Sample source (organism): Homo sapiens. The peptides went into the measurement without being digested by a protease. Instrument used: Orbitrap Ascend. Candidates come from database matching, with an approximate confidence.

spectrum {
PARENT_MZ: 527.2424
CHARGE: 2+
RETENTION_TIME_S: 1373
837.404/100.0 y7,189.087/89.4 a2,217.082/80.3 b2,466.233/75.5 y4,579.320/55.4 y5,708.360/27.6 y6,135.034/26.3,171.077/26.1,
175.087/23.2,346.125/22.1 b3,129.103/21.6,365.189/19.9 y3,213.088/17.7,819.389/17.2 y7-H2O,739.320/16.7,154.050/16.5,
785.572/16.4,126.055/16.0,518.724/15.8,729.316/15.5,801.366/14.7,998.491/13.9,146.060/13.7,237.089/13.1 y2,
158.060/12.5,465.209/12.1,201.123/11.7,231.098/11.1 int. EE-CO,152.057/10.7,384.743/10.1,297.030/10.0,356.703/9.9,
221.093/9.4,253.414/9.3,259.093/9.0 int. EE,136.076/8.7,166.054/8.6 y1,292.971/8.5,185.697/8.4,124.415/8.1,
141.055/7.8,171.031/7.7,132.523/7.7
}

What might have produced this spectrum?
SEEELTKAM[Oxidation] [very strong]

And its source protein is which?
Peroxisomal biogenesis factor 19 (PEX19, P40855), residues 149 to 157.

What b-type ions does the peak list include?
b2 and b3.

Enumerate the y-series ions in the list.
y1, y2, y3, y4, y5, y6 and y7.